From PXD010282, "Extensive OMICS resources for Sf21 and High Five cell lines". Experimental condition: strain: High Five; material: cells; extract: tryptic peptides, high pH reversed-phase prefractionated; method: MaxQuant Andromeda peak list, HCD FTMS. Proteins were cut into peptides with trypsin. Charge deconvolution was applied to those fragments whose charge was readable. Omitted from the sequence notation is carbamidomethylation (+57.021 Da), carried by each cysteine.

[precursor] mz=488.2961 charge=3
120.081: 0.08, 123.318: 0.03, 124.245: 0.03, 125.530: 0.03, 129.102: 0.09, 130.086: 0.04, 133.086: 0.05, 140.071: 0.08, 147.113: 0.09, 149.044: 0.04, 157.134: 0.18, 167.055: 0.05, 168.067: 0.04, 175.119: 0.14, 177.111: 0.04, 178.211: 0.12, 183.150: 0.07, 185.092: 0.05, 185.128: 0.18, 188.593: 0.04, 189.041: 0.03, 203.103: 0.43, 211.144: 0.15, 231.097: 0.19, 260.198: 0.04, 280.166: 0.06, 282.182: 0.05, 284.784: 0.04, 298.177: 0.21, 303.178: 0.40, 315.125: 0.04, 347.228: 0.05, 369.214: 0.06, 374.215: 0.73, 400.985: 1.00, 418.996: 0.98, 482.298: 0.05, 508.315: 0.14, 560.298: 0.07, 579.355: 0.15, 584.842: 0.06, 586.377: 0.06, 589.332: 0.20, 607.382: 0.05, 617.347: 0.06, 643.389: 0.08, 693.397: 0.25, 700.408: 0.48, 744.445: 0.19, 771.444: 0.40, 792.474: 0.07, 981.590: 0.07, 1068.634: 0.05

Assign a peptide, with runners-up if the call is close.
LAPLSPLAGGVLAGAR
Certainty: 0.99

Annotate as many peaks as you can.
157.134  a2
175.119  y1
185.128  b2
280.166  PLS-H2O internal
282.182  b3
298.177  PLS internal
303.178  y3
369.214  APLS internal
374.215  y4
482.298  b5
508.315  PLSPL internal
579.355  b6
586.377  y6
643.389  y7
700.408  y8
771.444  y9
981.590  y11
1068.634  y12

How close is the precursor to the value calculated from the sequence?
Theory gives m/z 488.2962; the error is then -0.2 ppm.

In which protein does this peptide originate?
E3 ubiquitin-protein ligase RMND5A isoform X1 (LOC126910724, A0A9R0DMU9, Spodoptera frugiperda), residues 278 to 293 (shared; other genes: 2).

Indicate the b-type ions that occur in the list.
b2, b3, b5 and b6.